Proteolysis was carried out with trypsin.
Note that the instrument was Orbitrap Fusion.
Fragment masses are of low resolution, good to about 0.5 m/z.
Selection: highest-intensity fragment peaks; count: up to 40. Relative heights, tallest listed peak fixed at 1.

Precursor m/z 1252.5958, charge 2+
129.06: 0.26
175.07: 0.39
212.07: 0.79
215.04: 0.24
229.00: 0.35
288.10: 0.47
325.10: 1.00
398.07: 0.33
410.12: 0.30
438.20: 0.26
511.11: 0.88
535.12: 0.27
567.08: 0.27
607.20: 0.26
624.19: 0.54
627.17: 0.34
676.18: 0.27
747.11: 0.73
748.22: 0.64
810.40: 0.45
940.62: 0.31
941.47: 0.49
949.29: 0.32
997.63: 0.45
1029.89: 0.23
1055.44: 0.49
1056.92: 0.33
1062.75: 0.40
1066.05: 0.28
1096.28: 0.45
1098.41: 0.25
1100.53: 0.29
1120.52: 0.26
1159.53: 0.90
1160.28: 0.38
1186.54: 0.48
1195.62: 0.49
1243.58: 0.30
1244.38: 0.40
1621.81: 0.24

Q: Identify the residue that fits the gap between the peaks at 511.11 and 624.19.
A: The gap comes to 113.08. The residue that fits is leucine or isoleucine (L/I), residue mass 113.08.

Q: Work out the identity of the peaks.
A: y1 = 175.07 | y2 = 288.10 | b4 = 398.07 | b5 = 511.11 | b6-NH3 = 607.20 | b6 = 624.19 | y6 = 676.18 | y7 = 747.11 | y15^2 = 810.40 | y9 = 949.29 | y18^2 = 997.63 | y10 = 1096.28 | y21^2 = 1159.53

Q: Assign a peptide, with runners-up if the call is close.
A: DAPNLIC(+57.02)TPHAAFFSDASATELR (prob. 0.99)

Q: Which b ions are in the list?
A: b4, b5 and b6.